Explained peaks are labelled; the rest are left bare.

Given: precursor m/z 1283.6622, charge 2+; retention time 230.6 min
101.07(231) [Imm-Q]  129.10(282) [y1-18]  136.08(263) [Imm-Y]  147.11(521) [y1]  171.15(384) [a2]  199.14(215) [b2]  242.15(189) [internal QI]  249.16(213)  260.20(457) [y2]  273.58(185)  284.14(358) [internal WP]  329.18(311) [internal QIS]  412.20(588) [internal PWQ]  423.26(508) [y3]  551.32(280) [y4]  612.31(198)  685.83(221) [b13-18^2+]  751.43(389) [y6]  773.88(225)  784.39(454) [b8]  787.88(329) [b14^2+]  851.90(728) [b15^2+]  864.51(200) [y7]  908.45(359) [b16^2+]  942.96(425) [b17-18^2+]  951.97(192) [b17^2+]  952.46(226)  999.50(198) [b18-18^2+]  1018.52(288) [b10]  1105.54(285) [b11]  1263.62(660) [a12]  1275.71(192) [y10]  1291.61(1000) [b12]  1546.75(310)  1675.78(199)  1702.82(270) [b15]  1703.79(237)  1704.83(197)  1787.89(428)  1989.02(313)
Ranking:
1. VVGGEDARPHSWPWQISLQYLK: high, 99%
Formula: C119H176N32O32
Monoisotopic mass: 2565.3128 Da
Error: -1.2 ppm
Cleavages seen: 13 of 21
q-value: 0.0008
Order taken from the database: G3-R8, P9-H10, P13-W14

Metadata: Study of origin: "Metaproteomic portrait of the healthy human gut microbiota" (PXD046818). Cleavage enzyme: trypsin. Mass spectrometer: orbitrap. Fragmentation method: HCD.